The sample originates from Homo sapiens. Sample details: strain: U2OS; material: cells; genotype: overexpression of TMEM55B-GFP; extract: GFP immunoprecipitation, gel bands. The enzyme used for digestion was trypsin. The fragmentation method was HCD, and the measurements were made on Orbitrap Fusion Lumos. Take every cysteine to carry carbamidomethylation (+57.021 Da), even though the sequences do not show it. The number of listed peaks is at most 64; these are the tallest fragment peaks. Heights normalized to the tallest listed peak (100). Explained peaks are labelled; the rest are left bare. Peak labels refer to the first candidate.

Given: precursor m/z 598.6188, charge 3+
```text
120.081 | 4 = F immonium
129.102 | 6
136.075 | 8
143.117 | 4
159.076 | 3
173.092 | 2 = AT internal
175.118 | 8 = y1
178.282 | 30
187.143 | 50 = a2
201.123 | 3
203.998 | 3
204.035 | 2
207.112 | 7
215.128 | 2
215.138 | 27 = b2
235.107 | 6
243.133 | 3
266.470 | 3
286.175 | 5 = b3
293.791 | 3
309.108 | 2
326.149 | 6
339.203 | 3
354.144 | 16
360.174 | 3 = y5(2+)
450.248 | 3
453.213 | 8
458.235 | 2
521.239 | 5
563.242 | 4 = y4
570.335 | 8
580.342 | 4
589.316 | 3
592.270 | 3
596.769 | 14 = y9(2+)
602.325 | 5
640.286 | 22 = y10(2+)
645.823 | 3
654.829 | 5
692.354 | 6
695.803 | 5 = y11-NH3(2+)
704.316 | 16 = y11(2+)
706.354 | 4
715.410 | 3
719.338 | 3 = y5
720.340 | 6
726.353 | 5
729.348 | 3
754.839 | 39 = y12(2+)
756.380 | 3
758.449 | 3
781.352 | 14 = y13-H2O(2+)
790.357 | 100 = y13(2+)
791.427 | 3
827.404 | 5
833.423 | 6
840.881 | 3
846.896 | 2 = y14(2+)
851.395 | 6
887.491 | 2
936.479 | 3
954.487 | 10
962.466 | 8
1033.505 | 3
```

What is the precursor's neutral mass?
First m/z − 1.00728, then × 3: 1792.835 Da.

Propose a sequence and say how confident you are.
TLATQSPFNDRPMCR
Confidence: near certain, 99%

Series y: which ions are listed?
y1, y4, y5, y9, y10, y11, y12, y13 and y14.

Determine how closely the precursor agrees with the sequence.
theoretical_mz=598.6189; error=-0.2 ppm.

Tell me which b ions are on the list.
b2 and b3.